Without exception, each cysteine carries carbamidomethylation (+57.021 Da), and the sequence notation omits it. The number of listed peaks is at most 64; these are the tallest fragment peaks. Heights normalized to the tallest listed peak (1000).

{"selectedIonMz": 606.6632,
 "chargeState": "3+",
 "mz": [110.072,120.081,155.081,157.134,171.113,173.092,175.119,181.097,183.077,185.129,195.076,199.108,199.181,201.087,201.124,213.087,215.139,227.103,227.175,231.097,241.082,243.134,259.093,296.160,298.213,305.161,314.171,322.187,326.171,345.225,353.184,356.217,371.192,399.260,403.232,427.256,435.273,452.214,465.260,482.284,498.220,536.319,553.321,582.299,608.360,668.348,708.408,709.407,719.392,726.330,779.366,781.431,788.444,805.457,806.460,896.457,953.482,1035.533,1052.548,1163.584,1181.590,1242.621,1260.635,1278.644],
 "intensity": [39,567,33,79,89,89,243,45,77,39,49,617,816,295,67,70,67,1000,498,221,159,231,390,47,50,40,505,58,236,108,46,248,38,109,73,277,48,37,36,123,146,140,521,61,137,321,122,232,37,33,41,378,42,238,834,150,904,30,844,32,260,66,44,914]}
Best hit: ILEAIPEVGDIDAHAVR
Confidence: almost certain
Alternative assignments: n/a
PTMs: none; Molecular formula: C80H132N22O26; Precursor error: -0.3 ppm; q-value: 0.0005; Order not fixed by the main ion series: A15-V16
Peak identities: internal PE = 227.103; y12 = 1278.644; y9 = 953.482; y10 = 1052.548; a2 = 199.181; internal PE-CO = 199.108; y5 = 553.321; internal LEA = 314.171; b2 = 227.175; y7 = 781.431; y6 = 668.348; internal EA = 201.087; b4 = 427.256; y11 = 1181.590; b3 = 356.217; y1 = 175.119; internal PEV = 326.171; internal LE = 243.134; y8 = 896.457; internal PEVGD = 498.220; y4 = 482.284; a4 = 399.260; y3 = 345.225; internal AV = 171.113; internal EA-CO = 173.092; internal AI-CO = 157.134; internal EA-H2O = 183.077; internal LE-CO = 215.139; y11-H2O^2 = 582.299; internal LEA-H2O = 296.160; y12-H2O = 1260.635; imm H = 110.072; internal AI = 185.129; y4-NH3 = 465.260; y11-H2O = 1163.584

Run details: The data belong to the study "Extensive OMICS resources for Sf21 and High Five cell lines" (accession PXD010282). The study's record names Spodoptera frugiperda and Trichoplusia ni. The sample: strain: Sf21; material: cells; extract: tryptic peptides, high pH reversed-phase prefractionated; method: MaxQuant Andromeda peak list, HCD FTMS. Cleaved with trypsin. Peaks come from MaxQuant's processed lists, in which most multiply charged fragments are given as 1+.